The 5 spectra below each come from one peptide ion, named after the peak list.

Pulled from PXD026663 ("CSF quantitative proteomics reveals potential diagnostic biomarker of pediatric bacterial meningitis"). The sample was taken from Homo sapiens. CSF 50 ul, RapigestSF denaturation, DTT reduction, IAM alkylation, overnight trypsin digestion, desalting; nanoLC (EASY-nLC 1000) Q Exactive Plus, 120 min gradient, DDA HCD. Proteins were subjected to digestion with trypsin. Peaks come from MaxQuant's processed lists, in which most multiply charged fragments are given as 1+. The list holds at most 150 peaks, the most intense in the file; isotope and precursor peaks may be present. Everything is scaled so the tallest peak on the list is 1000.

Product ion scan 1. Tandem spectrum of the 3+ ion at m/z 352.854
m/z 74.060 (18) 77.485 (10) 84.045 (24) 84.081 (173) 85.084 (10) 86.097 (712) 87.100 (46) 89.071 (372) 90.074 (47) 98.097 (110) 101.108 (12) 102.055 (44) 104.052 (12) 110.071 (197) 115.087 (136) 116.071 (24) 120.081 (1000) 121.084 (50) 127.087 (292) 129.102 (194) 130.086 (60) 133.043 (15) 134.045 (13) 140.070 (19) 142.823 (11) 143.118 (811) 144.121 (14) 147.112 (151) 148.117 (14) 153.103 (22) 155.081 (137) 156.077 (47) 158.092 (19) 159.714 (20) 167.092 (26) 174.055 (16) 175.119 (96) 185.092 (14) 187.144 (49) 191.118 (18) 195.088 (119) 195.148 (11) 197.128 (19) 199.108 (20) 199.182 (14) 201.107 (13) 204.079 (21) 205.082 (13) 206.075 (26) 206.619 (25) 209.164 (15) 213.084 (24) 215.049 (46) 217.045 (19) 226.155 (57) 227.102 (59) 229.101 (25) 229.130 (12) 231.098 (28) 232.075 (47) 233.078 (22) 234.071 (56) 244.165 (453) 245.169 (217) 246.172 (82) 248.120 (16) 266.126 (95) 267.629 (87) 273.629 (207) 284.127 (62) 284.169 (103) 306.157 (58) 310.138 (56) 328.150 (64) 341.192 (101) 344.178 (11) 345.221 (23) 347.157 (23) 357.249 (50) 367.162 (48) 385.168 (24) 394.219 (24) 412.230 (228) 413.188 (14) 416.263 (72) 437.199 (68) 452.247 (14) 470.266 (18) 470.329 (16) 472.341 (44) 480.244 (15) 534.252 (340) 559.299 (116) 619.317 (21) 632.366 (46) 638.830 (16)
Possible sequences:
1) GPETLFAGHK (confidence 0.99)
Formula: C48H73N13O14
Monoisotopic mass: 1055.5400 Da
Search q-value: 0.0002
Peak identities: 74.060: y1(2+), 84.045: imm E-H2O, 84.081: imm K-NH3, 85.084: imm K-NH3 iso1, 86.097: imm L/I, 87.100: imm L/I iso1, 101.108: imm K, 102.055: imm E, 110.071: imm H, 120.081: imm F, 121.084: imm F iso1, 127.087: a2, 129.102: y1-H2O, 130.086: y1-NH3, 147.112: y1, 148.117: y1 iso1, 155.081: b2, 167.092: internal GH-CO, 195.088: internal GH, 199.108: internal PE-CO, 206.619: y4(2+), 213.084: internal ET-H2O, 227.102: internal PE, 231.098: internal ET, 266.126: internal AGH, 284.127: b3, 284.169: y2, 310.138: internal PET-H2O, 328.150: internal PET, 341.192: y3, 344.178: internal ETL, 367.162: b4-H2O, 385.168: b4, 394.219: y4-H2O, 412.230: y4, 480.244: b5-H2O, 559.299: y5

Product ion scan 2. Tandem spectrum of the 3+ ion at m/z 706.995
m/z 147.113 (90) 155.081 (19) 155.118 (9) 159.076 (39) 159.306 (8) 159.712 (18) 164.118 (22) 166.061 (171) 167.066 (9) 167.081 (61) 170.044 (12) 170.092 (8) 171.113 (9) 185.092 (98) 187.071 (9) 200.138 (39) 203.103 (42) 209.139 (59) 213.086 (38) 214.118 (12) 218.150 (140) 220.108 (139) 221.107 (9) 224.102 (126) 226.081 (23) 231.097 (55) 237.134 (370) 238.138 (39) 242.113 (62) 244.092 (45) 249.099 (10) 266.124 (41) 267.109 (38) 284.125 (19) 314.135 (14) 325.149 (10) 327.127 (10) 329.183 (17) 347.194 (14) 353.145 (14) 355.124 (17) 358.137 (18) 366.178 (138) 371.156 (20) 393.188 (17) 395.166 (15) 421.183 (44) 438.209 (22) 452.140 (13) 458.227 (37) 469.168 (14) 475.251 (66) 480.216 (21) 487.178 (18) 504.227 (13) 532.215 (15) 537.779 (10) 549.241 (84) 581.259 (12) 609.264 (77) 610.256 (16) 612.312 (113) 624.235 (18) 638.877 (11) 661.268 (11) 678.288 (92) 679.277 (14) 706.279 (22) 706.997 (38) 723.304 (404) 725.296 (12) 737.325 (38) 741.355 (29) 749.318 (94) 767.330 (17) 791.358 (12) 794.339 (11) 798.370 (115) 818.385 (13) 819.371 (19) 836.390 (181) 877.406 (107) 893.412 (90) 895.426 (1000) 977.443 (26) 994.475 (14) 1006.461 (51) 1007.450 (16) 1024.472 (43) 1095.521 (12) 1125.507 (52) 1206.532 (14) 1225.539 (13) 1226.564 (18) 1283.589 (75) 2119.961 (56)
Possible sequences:
1) VHENENIGTTEPGEHQEAK (confidence 0.99)
Formula: C87H135N27O35
Monoisotopic mass: 2117.9614 Da
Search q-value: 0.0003
Peak identities: 147.113: y1, 155.081: internal PG, 159.076: internal GT, 171.113: internal IG, 185.092: internal TT-H2O, 187.071: internal GE, 200.138: y2-H2O, 203.103: internal TT, 209.139: a2, 213.086: internal TE-H2O, 218.150: y2, 226.081: internal EN-H2O, 231.097: internal TE, 237.134: b2, 238.138: b2 iso1, 244.092: internal EN, 249.099: internal HE-H2O, 266.124: internal HQ, 267.109: internal HE, 284.125: internal EPG, 329.183: y3-H2O, 347.194: y3, 353.145: b6-H2O(2+), 358.137: internal NEN, 366.178: b3, 395.166: internal EHQ, 421.183: internal PGEH, 438.209: b8-H2O(2+), 458.227: y4-NH3, 475.251: y4, 480.216: b4, 487.178: internal ENEN, 504.227: y9-NH3(2+), 549.241: internal PGEHQ, 609.264: b5, 612.312: y5, 678.288: internal PGEHQE, 706.997: prec(3+), 723.304: b6, 741.355: y6, 798.370: y7, 818.385: b7-H2O, 819.371: b7-NH3, 836.390: b7, 877.406: y16(2+), 893.412: b8, 895.426: y8, 977.443: b9-NH3, 994.475: b9, 1006.461: y9-H2O, 1007.450: y9-NH3, 1024.472: y9, 1095.521: b10, 1125.507: y10, 1206.532: b11-H2O, 1226.564: y11, 1283.589: y12

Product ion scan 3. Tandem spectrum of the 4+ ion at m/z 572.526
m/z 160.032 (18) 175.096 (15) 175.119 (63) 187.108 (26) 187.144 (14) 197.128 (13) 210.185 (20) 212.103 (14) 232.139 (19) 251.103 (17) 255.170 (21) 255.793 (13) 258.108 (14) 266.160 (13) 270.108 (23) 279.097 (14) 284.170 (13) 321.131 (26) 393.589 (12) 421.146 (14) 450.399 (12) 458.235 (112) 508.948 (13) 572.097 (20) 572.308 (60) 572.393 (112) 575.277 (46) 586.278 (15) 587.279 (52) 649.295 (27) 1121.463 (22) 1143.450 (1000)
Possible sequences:
1) EHGDPLIEELNPGDALEPEGR (confidence 0.90)
Formula: C97H151N27O37
Monoisotopic mass: 2286.0764 Da
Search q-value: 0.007
Peak identities: 175.119: y1, 232.139: y2, 421.146: b4-H2O, 458.235: y4, 587.279: y5, 649.295: b6

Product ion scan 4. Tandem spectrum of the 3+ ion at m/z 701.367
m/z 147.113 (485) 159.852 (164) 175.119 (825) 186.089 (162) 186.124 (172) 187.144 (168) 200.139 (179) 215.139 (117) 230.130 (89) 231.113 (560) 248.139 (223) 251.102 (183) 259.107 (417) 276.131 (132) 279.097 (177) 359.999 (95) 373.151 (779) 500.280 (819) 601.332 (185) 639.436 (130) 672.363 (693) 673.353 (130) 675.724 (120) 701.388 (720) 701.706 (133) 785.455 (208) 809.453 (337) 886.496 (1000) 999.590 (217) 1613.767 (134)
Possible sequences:
1) QFNINADDGKITLATPLDR (confidence 0.90)
Formula: C91H148N26O31
Monoisotopic mass: 2101.0804 Da
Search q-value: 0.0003
Peak identities: 175.119: y1, 186.089: internal NA, 186.124: internal GK, 187.144: internal IT-CO, 215.139: internal IT, 248.139: a2, 259.107: b2-NH3, 276.131: b2, 373.151: b3-NH3, 500.280: y4, 601.332: y5, 672.363: y6, 785.455: y7, 886.496: y8, 999.590: y9

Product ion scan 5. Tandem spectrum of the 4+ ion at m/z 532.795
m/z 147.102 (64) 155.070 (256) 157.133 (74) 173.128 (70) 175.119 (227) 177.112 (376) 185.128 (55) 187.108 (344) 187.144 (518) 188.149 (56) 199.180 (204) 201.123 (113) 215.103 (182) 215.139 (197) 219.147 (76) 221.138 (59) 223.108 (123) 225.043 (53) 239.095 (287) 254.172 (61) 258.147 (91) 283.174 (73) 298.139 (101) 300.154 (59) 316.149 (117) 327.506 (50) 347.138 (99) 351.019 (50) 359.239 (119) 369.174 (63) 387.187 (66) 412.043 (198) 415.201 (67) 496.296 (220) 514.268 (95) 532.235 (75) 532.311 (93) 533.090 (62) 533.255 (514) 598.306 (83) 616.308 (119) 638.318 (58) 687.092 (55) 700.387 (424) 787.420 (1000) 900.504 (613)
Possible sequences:
1) VGLSGMAIADVTLLSGFHALR (confidence 0.90)
Formula: C95H158N26O27S
Monoisotopic mass: 2127.1510 Da
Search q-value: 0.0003
Peak identities: 175.119: y1, 258.147: internal GLS, 298.139: internal DVT-H2O, 300.154: internal IAD, 316.149: internal DVT, 347.138: internal SGMA, 359.239: y3, 387.187: internal ADVT, 496.296: y4, 598.306: b7-H2O, 616.308: b7, 700.387: y6, 787.420: y7, 900.504: y8